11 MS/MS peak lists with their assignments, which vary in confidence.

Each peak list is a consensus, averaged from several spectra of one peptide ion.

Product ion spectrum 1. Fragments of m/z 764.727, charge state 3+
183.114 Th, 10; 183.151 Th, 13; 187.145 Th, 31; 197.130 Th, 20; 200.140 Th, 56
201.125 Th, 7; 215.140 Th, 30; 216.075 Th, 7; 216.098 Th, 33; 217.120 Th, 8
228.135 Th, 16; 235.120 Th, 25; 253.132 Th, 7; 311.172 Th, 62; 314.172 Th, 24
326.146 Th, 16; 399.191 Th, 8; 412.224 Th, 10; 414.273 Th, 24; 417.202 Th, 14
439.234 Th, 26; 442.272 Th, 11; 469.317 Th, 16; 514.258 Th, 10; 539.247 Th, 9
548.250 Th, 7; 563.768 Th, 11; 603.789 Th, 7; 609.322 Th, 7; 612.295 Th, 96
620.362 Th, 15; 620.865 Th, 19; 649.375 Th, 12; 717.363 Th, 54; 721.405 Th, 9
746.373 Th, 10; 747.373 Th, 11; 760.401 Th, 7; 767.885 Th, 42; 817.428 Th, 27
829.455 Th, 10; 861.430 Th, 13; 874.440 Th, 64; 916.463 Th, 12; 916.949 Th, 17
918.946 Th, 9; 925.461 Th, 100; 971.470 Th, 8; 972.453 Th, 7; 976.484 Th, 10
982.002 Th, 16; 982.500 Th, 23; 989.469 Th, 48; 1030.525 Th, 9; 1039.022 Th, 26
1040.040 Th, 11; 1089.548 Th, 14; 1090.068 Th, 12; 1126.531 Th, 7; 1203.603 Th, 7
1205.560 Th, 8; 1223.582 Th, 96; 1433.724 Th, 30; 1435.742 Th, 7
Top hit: ITNITDVTPIPHN(+162.05)GC(+57.02)RPPK 0.90
Formula: C98H162N28O33S
Ion assignments:
| m/z | ion |
|---|---|
| 187.145 | a2 |
| 197.130 | b2-H2O |
| 215.140 | b2 |
| 311.172 | b3-H2O |
| 414.273 | a4 |
| 442.272 | b4 |
| 916.949 | y15-H2O^2+ |
| 976.484 | b16^2+ |
| 982.500 | y16^2+ |
| 1030.525 | y17-H2O^2+ |
| 1090.068 | y18^2+ |

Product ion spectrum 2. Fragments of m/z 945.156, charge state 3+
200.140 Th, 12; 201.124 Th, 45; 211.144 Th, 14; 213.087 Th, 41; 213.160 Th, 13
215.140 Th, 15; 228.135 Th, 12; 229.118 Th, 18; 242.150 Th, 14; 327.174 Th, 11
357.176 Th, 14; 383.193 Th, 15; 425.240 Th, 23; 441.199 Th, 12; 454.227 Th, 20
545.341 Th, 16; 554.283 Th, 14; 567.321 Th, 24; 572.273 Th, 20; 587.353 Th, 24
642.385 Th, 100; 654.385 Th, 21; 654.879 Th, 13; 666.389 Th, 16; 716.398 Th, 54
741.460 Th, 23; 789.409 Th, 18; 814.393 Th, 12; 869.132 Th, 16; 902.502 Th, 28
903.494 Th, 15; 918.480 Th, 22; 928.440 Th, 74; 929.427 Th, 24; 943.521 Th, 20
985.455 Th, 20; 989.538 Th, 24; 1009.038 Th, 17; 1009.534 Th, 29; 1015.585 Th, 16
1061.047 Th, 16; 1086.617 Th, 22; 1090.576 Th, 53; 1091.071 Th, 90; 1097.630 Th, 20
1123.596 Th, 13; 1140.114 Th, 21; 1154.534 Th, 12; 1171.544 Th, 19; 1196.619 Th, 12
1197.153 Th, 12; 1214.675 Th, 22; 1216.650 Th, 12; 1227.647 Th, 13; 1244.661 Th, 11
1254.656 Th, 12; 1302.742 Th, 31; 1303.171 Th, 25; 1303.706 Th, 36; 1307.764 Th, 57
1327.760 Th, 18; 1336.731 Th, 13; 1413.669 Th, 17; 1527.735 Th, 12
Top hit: DLPDLVYMTEAEKIQ(+0.98)AIIEDIKER 0.90
Formula: C125H205N29O43S
Ion assignments:
| m/z | ion |
|---|---|
| 201.124 | a2 |
| 229.118 | b2 |
| 425.240 | PDLV internal |
| 441.199 | b4 |
| 545.341 | y4 |
| 554.283 | b5 |
| 789.409 | y6 |
| 869.132 | y22^3+ |
| 902.502 | y7 |
| 903.494 | y7 isotope |
| 929.427 | b8-H2O |
| 1009.534 | y17^2+ |
| 1015.585 | y8 |
| 1086.617 | y9 |
| 1091.071 | y18^2+ |
| 1197.153 | y20^2+ |
| 1254.656 | y21^2+ |
| 1303.171 | y22^2+ |

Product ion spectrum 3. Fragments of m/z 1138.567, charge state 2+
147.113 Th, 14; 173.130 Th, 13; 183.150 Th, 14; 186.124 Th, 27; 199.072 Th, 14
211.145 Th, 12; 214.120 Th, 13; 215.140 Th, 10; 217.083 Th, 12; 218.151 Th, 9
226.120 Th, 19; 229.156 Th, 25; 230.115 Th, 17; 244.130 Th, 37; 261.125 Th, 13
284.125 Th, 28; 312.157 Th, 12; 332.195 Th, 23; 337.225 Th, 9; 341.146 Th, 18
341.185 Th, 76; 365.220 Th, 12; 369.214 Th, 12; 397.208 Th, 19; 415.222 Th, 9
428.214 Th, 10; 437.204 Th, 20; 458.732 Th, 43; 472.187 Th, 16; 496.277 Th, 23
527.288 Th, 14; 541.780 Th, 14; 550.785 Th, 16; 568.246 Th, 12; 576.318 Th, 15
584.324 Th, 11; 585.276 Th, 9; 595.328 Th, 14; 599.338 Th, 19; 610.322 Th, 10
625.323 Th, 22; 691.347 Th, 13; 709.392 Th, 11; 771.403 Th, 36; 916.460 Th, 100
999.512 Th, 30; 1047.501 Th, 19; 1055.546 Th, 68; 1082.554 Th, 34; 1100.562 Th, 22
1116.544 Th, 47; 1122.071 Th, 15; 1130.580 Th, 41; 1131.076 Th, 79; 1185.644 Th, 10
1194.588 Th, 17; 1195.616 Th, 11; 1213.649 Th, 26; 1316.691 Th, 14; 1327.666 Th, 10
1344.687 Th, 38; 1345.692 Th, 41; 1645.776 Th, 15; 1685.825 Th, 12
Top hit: ERLSLGDLDTLM(+15.99)PQDMINAK 0.98
Formula: C95H162N26O34S2
Ion assignments:
| m/z | ion |
|---|---|
| 147.113 | y1 |
| 218.151 | y2 |
| 332.195 | y3 |
| 341.146 | PQD internal |
| 472.187 | PQDM internal |
| 541.780 | b10-H2O^2+ |
| 550.785 | b10^2+ |
| 576.318 | y5 |
| 585.276 | PQDMI internal |
| 691.347 | y6 |
| 771.403 | b7 |
| 916.460 | y8 |
| 999.512 | b9 |
| 1082.554 | b10-H2O |
| 1100.562 | b10 |
| 1185.644 | a11 |
| 1213.649 | b11 |

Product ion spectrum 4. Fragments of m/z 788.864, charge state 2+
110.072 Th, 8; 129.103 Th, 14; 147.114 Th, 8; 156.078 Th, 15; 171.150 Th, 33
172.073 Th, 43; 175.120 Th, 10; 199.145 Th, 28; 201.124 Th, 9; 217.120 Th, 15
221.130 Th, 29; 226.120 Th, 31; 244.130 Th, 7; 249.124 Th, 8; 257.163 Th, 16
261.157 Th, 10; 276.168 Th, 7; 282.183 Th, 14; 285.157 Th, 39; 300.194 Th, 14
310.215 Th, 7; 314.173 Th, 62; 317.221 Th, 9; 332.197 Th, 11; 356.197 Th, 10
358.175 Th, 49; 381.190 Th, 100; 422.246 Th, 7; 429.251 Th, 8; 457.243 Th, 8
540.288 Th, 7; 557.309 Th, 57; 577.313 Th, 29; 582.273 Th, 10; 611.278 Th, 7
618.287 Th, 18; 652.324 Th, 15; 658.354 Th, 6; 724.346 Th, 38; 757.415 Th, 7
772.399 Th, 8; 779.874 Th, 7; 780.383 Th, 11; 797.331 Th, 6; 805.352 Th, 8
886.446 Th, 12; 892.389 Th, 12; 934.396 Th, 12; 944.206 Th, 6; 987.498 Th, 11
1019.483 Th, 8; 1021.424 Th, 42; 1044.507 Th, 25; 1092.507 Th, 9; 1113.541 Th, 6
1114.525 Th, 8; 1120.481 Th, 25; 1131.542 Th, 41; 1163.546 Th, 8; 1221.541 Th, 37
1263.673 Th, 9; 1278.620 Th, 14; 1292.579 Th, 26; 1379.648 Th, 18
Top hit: GNIATVSHC(+305.07)ITR 0.99
Formula: C62H105N21O23S2
Ion assignments:
| m/z | ion |
|---|---|
| 110.072 | imm H |
| 172.073 | b2 |
| 175.120 | y1 |
| 257.163 | a3 |
| 276.168 | y2 |
| 285.157 | b3 |
| 356.197 | b4 |
| 429.251 | a5 |
| 457.243 | b5 |
| 611.278 | y8^2+ |
| 797.331 | y4 |
| 934.396 | y5 |
| 1021.424 | y6 |
| 1221.541 | y8 |
| 1292.579 | y9 |

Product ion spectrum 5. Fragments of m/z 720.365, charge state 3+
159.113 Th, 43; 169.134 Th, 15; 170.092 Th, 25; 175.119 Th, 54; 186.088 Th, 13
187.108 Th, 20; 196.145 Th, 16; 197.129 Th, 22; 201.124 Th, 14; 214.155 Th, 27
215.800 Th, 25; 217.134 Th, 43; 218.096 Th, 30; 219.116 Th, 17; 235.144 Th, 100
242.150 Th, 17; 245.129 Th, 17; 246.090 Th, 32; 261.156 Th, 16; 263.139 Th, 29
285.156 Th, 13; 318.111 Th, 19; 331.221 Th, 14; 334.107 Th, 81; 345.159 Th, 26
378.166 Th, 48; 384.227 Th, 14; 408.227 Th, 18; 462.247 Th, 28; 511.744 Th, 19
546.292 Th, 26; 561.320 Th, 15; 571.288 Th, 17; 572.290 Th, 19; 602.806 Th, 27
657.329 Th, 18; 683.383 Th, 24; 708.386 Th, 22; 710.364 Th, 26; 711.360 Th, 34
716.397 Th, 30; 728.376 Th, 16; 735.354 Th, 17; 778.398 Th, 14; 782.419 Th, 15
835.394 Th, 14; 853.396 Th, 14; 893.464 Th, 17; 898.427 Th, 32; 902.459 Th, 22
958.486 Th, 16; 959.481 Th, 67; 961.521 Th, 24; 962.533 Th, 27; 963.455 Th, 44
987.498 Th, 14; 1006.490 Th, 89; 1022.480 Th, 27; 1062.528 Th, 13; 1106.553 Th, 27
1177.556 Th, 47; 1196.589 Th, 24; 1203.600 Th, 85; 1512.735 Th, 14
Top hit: NMVGAVVGVQ(+0.98)PFGGEGLSGTGPK 0.90
Formula: C94H151N25O31S
Ion assignments:
| m/z | ion |
|---|---|
| 218.096 | a2 |
| 246.090 | b2 |
| 345.159 | b3 |
| 384.227 | y4-H2O |
| 546.292 | y6 |
| 572.290 | b6 |
| 710.364 | b8-H2O |
| 711.360 | b8-NH3 |
| 716.397 | y8 |
| 728.376 | b8 |
| 902.459 | y10 |
| 959.481 | y11 |
| 1106.553 | y12 |
| 1203.600 | y13 |

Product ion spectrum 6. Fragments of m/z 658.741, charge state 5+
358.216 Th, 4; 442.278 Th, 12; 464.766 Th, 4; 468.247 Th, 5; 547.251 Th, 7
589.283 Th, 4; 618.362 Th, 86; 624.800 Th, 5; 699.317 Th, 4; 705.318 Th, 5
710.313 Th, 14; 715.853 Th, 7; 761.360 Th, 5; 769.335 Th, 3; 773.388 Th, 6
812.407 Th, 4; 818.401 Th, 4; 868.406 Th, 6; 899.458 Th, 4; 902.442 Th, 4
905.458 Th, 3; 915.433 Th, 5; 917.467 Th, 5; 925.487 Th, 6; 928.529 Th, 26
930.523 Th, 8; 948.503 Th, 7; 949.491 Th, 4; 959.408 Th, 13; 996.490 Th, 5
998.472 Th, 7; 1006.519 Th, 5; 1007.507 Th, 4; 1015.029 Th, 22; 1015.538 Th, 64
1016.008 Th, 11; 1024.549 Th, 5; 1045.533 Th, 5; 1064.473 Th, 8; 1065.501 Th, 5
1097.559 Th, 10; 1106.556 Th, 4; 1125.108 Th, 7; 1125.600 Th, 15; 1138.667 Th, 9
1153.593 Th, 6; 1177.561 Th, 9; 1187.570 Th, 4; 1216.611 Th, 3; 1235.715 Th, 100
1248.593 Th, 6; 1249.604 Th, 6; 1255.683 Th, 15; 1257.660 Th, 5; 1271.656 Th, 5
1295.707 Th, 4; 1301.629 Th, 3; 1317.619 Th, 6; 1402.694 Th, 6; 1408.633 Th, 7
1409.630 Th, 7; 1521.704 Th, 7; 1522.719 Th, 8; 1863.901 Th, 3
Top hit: PQEIAC(+57.02)IIVEPVAGNM(+15.99)NCVPPLPEFLPGLR 0.85
Formula: C147H237N37O42S3
Ion assignments:
| m/z | ion |
|---|---|
| 358.216 | FLP internal |
| 442.278 | y4 |
| 464.766 | y8^2+ |
| 468.247 | b4 |
| 618.362 | y11^2+ |
| 699.317 | b6 |
| 812.407 | b7 |
| 925.487 | b8 |
| 928.529 | y8 |
| 1024.549 | b9 |
| 1125.600 | a10 |
| 1138.667 | y10 |
| 1153.593 | b10 |
| 1235.715 | y11 |

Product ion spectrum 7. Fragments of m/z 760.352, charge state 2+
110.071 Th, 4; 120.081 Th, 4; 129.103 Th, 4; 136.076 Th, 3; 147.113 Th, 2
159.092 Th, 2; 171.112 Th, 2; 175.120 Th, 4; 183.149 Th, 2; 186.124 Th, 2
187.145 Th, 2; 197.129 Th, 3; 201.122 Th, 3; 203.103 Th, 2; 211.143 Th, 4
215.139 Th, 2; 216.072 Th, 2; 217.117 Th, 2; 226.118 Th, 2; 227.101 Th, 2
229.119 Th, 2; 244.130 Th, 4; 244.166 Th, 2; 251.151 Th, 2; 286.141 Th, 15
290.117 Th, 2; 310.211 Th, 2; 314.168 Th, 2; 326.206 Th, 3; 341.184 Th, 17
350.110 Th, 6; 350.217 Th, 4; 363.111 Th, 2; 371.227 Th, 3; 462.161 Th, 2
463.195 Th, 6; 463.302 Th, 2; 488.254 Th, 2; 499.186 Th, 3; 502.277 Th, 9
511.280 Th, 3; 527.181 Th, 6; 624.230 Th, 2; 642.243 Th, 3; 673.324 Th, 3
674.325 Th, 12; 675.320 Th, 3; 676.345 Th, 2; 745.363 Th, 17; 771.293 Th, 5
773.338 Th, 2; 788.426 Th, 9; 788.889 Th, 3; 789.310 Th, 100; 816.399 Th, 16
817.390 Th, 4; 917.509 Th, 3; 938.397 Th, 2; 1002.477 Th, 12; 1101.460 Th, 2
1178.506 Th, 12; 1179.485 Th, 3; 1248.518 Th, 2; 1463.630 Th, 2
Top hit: IGDLC(+15.99)WAAGDQQAR 0.99
Formula: C63H98N20O22S
Ion assignments:
| m/z | ion |
|---|---|
| 159.092 | imm W |
| 171.112 | b2 |
| 175.120 | y1 |
| 286.141 | b3 |
| 502.277 | y4 |
| 674.325 | y6 |
| 675.320 | y6 isotope |
| 745.363 | y7 |
| 816.399 | y8 |
| 817.390 | y8 isotope |
| 1002.477 | y9 |

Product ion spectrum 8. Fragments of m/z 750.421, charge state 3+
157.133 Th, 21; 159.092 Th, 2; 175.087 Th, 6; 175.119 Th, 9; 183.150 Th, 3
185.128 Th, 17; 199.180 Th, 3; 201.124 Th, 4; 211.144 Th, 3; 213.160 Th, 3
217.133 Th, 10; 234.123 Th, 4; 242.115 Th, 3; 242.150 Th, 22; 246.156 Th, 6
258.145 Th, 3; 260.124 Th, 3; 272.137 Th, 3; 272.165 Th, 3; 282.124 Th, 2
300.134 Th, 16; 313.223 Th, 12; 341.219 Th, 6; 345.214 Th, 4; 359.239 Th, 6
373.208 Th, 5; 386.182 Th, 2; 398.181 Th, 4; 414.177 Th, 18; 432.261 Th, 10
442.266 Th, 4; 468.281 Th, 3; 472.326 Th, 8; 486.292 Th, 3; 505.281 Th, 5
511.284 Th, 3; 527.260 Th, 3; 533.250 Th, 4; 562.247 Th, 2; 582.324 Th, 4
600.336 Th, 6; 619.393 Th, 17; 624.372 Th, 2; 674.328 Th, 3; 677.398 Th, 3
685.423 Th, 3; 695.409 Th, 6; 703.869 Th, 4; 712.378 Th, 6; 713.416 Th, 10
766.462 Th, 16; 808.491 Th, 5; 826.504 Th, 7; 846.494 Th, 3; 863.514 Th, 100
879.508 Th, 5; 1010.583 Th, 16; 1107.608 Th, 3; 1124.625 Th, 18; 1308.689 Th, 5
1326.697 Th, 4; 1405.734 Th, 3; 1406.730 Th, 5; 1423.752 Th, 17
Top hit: ALGVTTGILPW(+15.99)NFPFFLIAR 0.98
Formula: C111H165N25O25
Ion assignments:
| m/z | ion |
|---|---|
| 157.133 | a2 |
| 159.092 | imm W |
| 175.119 | y1 |
| 183.150 | LP-CO internal |
| 185.128 | b2 |
| 201.124 | VT internal |
| 211.144 | LP internal |
| 242.115 | TTG-H2O internal |
| 242.150 | b3 |
| 246.156 | y2 |
| 258.145 | GVT internal |
| 260.124 | TTG internal |
| 272.137 | PW(+15.99)-CO internal |
| 272.165 | TGI internal |
| 300.134 | PW(+15.99) internal |
| 313.223 | a4 |
| 341.219 | b4 |
| 359.239 | y3 |
| 373.208 | TTGI internal |
| 414.177 | PW(+15.99)N internal |
| 432.261 | y7^2+ |
| 442.266 | b5 |
| 472.326 | y4 |
| 505.281 | PFFL internal |
| 527.260 | LPW(+15.99)N internal |
| 582.324 | b7-H2O |
| 600.336 | b7 |
| 619.393 | y5 |
| 685.423 | a8 |
| 695.409 | b8-H2O |
| 703.869 | y11-NH3^2+ |
| 712.378 | y11^2+ |
| 713.416 | b8 |
| 766.462 | y6 |
| 808.491 | b9-H2O |
| 826.504 | b9 |
| 846.494 | y7-NH3 |
| 863.514 | y7 |
| 1010.583 | y8 |
| 1124.625 | y9 |
| 1326.697 | y10 |
| 1406.730 | y11-NH3 |
| 1423.752 | y11 |

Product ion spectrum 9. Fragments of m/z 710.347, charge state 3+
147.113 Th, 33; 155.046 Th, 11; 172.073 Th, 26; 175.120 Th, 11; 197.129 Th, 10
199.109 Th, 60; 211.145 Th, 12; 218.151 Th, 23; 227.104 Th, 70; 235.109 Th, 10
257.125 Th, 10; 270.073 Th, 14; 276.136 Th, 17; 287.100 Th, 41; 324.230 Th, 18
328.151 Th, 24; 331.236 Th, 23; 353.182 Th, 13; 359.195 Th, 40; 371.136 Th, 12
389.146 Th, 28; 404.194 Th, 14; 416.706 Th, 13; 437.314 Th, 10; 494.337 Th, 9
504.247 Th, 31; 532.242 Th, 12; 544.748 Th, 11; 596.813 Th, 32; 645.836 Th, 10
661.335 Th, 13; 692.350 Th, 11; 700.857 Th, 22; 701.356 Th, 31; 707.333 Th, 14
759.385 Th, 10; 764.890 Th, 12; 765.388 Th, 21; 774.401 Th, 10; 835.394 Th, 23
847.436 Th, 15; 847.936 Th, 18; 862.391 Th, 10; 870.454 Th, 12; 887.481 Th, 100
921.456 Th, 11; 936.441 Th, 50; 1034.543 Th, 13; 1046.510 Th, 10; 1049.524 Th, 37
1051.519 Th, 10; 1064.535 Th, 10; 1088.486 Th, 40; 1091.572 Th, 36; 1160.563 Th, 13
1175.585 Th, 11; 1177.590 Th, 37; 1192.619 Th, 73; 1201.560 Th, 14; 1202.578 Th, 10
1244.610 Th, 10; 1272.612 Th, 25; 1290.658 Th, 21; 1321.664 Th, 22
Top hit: GNDFFQQIQLTQCTRCVK 0.60
Ion assignments:
| m/z | ion |
|---|---|
| 147.113 | y1 |
| 155.046 | b2-NH3 |
| 172.073 | b2 |
| 270.073 | b3-NH3 |
| 287.100 | b3 |
| 921.456 | y8-NH3 |
| 1034.543 | y9-NH3 |
| 1051.519 | y9 |

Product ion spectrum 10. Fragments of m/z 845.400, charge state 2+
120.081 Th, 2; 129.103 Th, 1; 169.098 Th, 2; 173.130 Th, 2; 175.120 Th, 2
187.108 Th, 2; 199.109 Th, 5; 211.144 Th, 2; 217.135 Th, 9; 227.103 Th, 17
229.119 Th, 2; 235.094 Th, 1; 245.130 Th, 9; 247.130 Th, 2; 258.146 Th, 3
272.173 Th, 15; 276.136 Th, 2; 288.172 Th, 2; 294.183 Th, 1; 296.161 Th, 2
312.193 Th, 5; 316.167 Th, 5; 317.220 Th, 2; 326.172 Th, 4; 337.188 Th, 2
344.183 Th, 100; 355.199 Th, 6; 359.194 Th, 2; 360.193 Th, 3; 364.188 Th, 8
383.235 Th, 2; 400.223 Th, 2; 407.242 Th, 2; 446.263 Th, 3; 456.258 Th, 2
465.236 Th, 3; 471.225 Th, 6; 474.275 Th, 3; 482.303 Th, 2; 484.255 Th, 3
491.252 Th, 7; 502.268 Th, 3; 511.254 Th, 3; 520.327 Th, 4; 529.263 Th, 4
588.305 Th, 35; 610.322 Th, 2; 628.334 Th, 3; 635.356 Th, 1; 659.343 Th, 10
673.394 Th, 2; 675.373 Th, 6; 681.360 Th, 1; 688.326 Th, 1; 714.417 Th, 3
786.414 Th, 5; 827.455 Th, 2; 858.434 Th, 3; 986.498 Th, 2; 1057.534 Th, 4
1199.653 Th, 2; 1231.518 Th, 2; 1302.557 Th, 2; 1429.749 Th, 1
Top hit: MMADAIAQGIAETDPR 0.90
Formula: C69H116N20O25S2
Ion assignments:
| m/z | ion |
|---|---|
| 175.120 | y1 |
| 235.094 | a2 |
| 272.173 | y2 |
| 471.225 | y4-NH3 |
| 529.263 | y10^2+ |
| 688.326 | y6 |
| 858.434 | y8 |
| 986.498 | y9 |
| 1057.534 | y10 |

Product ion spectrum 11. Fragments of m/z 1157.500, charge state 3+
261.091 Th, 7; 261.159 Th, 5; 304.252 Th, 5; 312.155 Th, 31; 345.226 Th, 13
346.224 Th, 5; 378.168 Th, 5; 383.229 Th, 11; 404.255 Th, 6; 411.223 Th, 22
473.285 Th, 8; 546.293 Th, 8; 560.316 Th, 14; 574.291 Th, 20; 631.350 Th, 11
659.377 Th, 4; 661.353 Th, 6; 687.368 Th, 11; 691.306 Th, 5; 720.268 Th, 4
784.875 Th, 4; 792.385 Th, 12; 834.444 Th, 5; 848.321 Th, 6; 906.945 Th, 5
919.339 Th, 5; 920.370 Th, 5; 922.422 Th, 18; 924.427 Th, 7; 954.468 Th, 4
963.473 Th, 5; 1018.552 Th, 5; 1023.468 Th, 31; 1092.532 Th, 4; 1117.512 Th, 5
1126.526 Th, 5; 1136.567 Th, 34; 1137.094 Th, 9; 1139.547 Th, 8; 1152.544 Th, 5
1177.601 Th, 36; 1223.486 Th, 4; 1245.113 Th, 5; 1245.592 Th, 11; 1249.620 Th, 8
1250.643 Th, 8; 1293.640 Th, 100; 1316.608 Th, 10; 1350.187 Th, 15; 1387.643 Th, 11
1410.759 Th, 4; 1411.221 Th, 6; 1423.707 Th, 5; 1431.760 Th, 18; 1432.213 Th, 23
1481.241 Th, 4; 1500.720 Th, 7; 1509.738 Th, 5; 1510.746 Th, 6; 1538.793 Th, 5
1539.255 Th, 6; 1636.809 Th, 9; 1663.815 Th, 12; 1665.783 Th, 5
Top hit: SMEEWQAM(+15.99)GVMNYEMESATLLTMC(+57.02)ASQGLR 0.25; else SMEEWQAMGVMNYEM(+15.99)ESATLLTMC(+57.02)ASQGLR 0.20; else SMEEWQAMGVM(+15.99)NYEMESATLLTMC(+57.02)ASQGLR 0.20; else SM(+15.99)EEWQAMGVMNYEMESATLLTMC(+57.02)ASQGLR 0.15
The site of the modification is ambiguous.
Ion assignments under the best match:
| m/z | ion |
|---|---|
| 345.226 | y3 |
| 346.224 | y3 isotope |
| 473.285 | y4 |
| 560.316 | y5 |
| 631.350 | y6 |
| 922.422 | y8 |
| 1023.468 | y9 |
| 1136.567 | y10 |
| 1249.620 | y11 |
| 1250.643 | y11 isotope |

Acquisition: Species: Escherichia coli. The technique used to fragment the peptides was HCD.